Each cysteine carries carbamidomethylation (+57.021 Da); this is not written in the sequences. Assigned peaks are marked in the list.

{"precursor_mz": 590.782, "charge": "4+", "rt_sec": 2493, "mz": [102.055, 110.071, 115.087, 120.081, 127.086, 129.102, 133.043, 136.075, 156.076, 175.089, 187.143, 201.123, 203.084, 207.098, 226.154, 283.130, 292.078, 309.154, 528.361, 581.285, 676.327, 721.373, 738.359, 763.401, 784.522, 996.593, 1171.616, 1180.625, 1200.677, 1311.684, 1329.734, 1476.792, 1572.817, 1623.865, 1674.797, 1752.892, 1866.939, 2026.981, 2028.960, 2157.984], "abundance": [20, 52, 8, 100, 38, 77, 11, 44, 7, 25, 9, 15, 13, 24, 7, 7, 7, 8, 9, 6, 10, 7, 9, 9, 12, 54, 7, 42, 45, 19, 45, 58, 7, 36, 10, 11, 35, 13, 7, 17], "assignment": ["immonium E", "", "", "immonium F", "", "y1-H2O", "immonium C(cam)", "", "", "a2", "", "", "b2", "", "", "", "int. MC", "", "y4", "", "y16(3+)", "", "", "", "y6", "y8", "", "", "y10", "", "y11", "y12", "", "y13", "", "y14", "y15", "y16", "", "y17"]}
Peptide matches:
1) AMMCNEFFEGFPDKQPRKK, high
Modified residues: only the fixed ones | Calculated mass: 2359.0912 Da | Bonds covered: 11 of 18 | Protein: Protein S100-A4 (S100A4, P26447) | Location: 83-101 | Organism: Homo sapiens | Stretches of unproven order: A1-M2, G10-F11, P12-D13, K14-Q15, P16-K19

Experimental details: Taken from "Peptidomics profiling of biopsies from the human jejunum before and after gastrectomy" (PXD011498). Sample source (organism): Homo sapiens. Prep note: protease digestion skipped. Note that the instrument was Q Exactive.